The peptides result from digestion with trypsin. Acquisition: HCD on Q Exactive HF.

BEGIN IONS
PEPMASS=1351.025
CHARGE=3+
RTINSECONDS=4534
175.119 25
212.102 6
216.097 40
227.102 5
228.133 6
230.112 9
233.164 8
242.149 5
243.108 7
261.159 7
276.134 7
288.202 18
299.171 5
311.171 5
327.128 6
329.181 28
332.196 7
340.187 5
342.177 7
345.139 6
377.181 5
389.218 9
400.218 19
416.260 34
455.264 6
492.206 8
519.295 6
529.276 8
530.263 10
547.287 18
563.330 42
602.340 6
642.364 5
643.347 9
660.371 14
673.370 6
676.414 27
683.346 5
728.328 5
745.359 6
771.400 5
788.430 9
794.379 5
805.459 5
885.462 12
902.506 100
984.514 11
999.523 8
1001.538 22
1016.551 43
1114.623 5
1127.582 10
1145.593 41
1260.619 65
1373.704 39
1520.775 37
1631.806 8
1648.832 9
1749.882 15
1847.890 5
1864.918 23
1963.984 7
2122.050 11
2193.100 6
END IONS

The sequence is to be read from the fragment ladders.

For the precursor at m/z 1351.025 in charge state 3+, the neutral mass is 4050.053 Da.

y ions: C-terminus first, starting mass water plus a proton (19.018):
y1 175.119: +156.101 = R
y2 288.202: +113.083 = L/I
y3 416.260: +128.058 = Q
y4 563.330: +147.070 = F
y5 676.414: +113.084 = L/I
y6 805.459: +129.045 = E
y7 902.506: +97.047 = P
y8 1016.551: +114.045 = N
y9 1145.593: +129.042 = E
y10 1260.619: +115.026 = D
y11 1373.704: +113.085 = L/I
y12 1520.775: +147.071 = F
y13 1648.832: +128.057 = Q
y14 1749.882: +101.050 = T
y15 1864.918: +115.036 = D
y16 1963.984: +99.066 = V
y18 2122.050: +158.066 = a gap that could be A + S, or G + T
Remaining mass between the last y ion and MH+: 1929.01 = a gap (residues unknown)

Start at 1.007 (a proton) and follow the b series from the N-terminus:
b2 216.097: +215.090 = a gap that could be N + T, or Q + S
b3 329.181: +113.084 = L/I
b4 400.218: +71.037 = A
b5 547.287: +147.069 = F
b6 660.371: +113.084 = L/I
b7 788.430: +128.059 = Q
b9 1001.538: +213.108 = a gap that could be G + R, or N + V
b10 1114.623: +113.085 = L/I

Given the precursor mass, the b ion at 1114.623 and the y ion at 2122.050 break bonds that are 815.39 apart: a gap (residues unknown)

These steps get as far as <gap 215.090>LAFLQ<gap 213.108>L<gap 815.39><gap 158.066>VDTQFLDENPELFQLR, leaving the gaps open. Read L as L or I.

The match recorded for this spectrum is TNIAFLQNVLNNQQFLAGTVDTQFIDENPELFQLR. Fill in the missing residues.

215.090: TN, 215.091 by calculation
213.108: NV, 213.111 by calculation
815.39: NNQQFLA, 815.393 by calculation
158.066: GT, 158.069 by calculation
The peptide's calculated mass is 4050.049 Da.

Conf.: very high
Annotation: 175.12: y1+, 212.10: internal-NP, 216.10: b2+, 227.10: internal-PE, 228.13: internal-NI, 230.11: internal-TQ, 233.16: internal-FL-CO, 242.15: internal-LQ, 243.11: internal-QN, 261.16: internal-FL, 276.13: internal-QF, 288.20: y2+, 299.17: internal-NIA, 311.17: b3-H2O+, 327.13: internal-DTQ-H2O, 329.18: b3+, 332.20: internal-IAF, 340.19: internal-PEL, 342.18: internal-QNV, 345.14: internal-DTQ, 377.18: internal-TQF, 389.22: internal-FLQ, 400.22: b4+, 416.26: y3+, 455.26: internal-LQNV, 492.21: internal-DTQF, 519.30: a5+, 529.28: b5-H2O+, 530.26: b5-NH3+, 547.29: b5+, 563.33: y4+, 642.36: b6-H2O+, 643.35: b6-NH3+, 660.37: b6+, 676.41: y5+, 771.40: b7-NH3+, 788.43: b7+, 805.46: y6+, 902.51: y7+, 984.51: b9-NH3+, 999.52: y8-NH3+, 1001.54: b9+, 1016.55: y8+, 1114.62: b10+, 1127.58: y9-H2O+, 1145.59: y9+, 1260.62: y10+, 1373.70: y11+, 1520.78: y12+, 1631.81: y13-NH3+, 1648.83: y13+, 1749.88: y14+, 1847.89: y15-NH3+, 1864.92: y15+, 1963.98: y16+, 2122.05: y18+